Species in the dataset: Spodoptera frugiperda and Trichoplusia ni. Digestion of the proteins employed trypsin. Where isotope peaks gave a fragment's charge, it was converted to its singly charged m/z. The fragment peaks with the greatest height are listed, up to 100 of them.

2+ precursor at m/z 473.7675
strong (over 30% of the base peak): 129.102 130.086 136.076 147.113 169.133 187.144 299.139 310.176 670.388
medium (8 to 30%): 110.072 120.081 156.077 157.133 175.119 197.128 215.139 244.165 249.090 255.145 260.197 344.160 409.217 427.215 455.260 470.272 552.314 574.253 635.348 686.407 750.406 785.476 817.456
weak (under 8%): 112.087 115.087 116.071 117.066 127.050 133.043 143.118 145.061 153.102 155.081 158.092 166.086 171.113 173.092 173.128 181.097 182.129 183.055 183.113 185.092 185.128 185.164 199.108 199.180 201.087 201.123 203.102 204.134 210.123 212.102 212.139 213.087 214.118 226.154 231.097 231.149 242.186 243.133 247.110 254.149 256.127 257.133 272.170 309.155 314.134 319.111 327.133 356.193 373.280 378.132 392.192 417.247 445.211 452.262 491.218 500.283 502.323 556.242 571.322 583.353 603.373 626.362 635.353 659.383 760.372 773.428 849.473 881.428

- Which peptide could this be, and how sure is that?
  PVM[Oxidation]TELLK
Assignment confidence: high

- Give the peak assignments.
  129.102 is y1-H2O; 147.113 is y1; 169.133 is a2; 130.086 is y1-NH3; 686.407 is y6-CH4SO; 197.128 is b2; 260.197 is y2; 785.476 is y7-CH4SO; 750.406 is y6; 574.253 is b5; 344.160 is b3; 849.473 is y7; 603.373 is y5; 491.218 is internal M[Oxidation]TEL; 378.132 is internal M[Oxidation]TE; 373.280 is y3; 556.242 is b5-H2O; 445.211 is b4; 502.323 is y4; 242.186 is y2-H2O

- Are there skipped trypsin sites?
  None.

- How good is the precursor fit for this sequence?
  The expected m/z is 473.7675, making the error -0.1 ppm.

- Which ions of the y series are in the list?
  y1, y2, y3, y4, y5, y6 and y7.

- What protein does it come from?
  SFRICE_005598 (SFRICE_005598, A0A2H1V7Z6, Spodoptera frugiperda), residues 491 to 498 (other genes whose proteins hold it: 3).